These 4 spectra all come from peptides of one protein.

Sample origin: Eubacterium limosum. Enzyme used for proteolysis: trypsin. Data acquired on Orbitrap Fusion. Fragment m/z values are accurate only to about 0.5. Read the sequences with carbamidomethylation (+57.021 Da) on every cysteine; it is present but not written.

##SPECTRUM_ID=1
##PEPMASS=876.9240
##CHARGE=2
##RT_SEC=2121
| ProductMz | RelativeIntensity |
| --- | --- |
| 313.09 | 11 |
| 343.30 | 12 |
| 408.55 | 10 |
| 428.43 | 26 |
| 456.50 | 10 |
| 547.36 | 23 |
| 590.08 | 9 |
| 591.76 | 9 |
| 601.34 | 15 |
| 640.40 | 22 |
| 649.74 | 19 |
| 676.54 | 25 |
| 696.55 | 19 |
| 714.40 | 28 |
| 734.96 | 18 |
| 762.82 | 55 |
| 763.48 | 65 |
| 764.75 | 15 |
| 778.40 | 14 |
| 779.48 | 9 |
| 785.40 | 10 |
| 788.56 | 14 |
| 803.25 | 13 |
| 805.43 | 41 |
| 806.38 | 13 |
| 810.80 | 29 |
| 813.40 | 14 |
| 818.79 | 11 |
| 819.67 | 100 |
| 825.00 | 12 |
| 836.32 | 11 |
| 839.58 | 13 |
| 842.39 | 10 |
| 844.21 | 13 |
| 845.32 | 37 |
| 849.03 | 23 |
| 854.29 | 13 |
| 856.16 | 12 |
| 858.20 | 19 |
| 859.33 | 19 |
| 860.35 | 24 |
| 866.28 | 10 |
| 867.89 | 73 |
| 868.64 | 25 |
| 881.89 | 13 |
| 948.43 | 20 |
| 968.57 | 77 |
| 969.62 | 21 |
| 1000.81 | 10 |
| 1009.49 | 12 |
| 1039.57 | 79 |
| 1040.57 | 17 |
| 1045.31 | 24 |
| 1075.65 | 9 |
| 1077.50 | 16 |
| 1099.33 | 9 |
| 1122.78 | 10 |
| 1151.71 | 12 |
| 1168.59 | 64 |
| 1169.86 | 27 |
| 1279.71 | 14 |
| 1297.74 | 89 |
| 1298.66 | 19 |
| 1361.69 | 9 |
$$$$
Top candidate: DLGGIEEAYEEMLKR, 99%
Ion assignments: 819.67 = y14++, 1297.74 = y10+, 1039.57 = y8+, 968.57 = y7+, 867.89 = precursor-H2O++, 1168.59 = y9+, 762.82 = y13++, 805.43 = y6+, 714.40 = b7+, 676.54 = y5+, 547.36 = y4+, 969.62 = y7+ isotope, 948.43 = b9+, 1298.66 = y10+ isotope, 1040.57 = y8+ isotope, 1077.50 = b10+, 806.38 = y6+ isotope, 343.30 = b4+, 785.40 = b8+

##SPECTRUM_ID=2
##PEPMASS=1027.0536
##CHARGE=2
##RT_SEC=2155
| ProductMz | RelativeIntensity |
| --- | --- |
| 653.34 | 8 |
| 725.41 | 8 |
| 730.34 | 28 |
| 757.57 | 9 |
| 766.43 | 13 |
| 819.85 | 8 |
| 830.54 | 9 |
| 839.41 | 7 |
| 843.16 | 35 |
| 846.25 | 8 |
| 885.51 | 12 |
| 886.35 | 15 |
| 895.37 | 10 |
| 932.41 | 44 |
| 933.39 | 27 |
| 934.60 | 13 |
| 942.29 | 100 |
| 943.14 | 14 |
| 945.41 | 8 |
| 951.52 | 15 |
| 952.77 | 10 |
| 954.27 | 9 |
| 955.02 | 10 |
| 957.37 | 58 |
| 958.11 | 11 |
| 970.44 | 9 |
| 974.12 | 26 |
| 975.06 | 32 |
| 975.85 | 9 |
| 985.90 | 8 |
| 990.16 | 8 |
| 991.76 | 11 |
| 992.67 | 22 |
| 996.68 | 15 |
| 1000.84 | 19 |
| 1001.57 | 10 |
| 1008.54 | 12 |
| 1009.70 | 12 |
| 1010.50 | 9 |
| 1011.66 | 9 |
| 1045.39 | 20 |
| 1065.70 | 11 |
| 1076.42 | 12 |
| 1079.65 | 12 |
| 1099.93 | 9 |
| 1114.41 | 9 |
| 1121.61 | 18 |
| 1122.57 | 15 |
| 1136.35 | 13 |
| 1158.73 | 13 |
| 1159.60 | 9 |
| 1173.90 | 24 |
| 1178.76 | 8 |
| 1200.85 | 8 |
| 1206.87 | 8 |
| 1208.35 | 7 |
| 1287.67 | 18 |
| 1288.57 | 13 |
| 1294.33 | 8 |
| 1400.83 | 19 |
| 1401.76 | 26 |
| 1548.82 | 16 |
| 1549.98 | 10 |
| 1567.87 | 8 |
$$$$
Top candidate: GIPTHFIELLSDNEQLVK, 99%
Ion assignments: 942.29 = y16++, 932.41 = y8+, 843.16 = y14++, 730.34 = y6+, 933.39 = y8+ isotope, 1045.39 = y9+, 1400.83 = y12+, 1121.61 = b10+, 1287.67 = y11+, 1548.82 = b14-H2O+, 1122.57 = b10+ isotope, 1288.57 = y11+ isotope, 766.43 = b7+, 1158.73 = y10+, 1008.54 = b9+, 895.37 = b8+, 1549.98 = b14-H2O+ isotope, 1159.60 = y10+ isotope, 653.34 = b6+

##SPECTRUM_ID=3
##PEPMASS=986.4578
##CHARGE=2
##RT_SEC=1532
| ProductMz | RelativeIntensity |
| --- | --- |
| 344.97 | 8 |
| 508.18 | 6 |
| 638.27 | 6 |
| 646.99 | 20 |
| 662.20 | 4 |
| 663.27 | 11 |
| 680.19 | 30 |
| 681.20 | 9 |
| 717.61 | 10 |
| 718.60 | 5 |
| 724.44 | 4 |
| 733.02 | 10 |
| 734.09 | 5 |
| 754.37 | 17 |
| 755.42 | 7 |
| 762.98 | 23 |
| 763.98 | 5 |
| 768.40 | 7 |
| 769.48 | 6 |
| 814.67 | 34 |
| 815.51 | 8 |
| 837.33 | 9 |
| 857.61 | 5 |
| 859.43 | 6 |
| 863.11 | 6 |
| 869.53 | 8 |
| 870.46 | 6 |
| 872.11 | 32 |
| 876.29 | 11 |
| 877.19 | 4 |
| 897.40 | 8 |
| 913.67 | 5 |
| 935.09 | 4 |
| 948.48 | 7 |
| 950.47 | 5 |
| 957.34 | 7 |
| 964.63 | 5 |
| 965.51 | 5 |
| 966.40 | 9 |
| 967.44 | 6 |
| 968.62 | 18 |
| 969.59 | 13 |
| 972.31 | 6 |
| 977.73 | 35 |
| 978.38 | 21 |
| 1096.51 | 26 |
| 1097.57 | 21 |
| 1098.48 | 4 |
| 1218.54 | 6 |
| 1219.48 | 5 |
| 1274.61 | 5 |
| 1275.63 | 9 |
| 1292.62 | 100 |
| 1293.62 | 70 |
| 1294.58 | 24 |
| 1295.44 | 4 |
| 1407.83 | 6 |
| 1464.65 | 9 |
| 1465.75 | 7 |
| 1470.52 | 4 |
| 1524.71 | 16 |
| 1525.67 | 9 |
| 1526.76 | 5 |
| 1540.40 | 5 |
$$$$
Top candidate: NDDYGDPVINDNHATALK, 99%
Ion assignments: 1292.62 = y12+, 1293.62 = y12+ isotope, 977.73 = precursor-H2O++, 814.67 = y15++, 872.11 = y16++, 680.19 = b6+, 1096.51 = y10+, 1097.57 = y10+ isotope, 978.38 = precursor-NH3++, 646.99 = y12++, 754.37 = y7+, 663.27 = b6-NH3+, 876.29 = b8+, 733.02 = y14++, 681.20 = b6+ isotope, 1275.63 = y12-NH3+, 1464.65 = y14+, 966.40 = y9-NH3+, 869.53 = y8+, 344.97 = b3+, 1465.75 = y14+ isotope, 755.42 = y7+ isotope, 967.44 = y9-NH3+ isotope, 972.31 = b9-NH3+, 508.18 = b4+, 1218.54 = b11+, 870.46 = y8+ isotope, 965.51 = y9-H2O+, 1219.48 = b11+ isotope, 1274.61 = y12-H2O+, 877.19 = b8+ isotope, 662.20 = b6-H2O+

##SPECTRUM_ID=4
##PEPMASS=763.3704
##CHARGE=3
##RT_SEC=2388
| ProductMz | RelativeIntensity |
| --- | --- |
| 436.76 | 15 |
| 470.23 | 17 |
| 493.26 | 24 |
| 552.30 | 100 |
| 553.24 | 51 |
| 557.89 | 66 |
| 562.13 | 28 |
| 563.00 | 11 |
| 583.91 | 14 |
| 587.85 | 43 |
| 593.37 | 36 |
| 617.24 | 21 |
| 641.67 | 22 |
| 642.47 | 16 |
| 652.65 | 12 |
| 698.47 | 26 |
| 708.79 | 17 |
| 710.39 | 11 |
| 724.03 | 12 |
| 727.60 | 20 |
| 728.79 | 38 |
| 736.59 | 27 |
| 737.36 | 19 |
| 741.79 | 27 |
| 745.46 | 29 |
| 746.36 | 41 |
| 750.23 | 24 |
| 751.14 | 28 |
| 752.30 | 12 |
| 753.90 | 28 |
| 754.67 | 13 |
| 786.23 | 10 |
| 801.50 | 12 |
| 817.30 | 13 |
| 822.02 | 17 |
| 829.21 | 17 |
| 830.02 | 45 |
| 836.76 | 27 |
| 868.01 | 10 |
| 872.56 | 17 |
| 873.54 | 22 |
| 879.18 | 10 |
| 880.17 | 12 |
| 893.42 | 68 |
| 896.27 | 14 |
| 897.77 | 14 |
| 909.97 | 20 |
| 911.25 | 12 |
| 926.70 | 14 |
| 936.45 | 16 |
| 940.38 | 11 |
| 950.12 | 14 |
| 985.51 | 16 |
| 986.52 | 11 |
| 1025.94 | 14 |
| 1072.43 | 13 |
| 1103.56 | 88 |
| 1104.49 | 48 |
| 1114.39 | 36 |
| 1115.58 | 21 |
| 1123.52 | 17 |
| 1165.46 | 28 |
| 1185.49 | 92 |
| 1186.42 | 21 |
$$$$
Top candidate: LPFEEGQALEAPIFEFCYK, 99%
Ion assignments: 552.30 = y8++, 1185.49 = b11+, 1103.56 = y8+, 893.42 = y6+, 557.89 = b10++, 1104.49 = y8+ isotope, 587.85 = y9++, 746.36 = y5+, 593.37 = b11++, 698.47 = b13++, 493.26 = b9++, 1186.42 = b11+ isotope, 617.24 = y4+, 909.97 = b16++, 708.79 = y11++, 470.23 = y3+, 985.51 = b9+, 801.50 = b7+, 652.65 = y10++, 986.52 = b9+ isotope

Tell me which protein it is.
Phosphoribosylaminoimidazole-succinocarboxamide synthase (purC, A0AAC9QVI7).

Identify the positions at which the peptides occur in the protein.
GIPTHFIELLSDNEQLVK (65-82), LPFEEGQALEAPIFEFCYK (105-123), NDDYGDPVINDNHATALK (124-141), DLGGIEEAYEEMLKR (218-232).

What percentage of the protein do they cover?
Covered: 70 of 235 residues = 30%.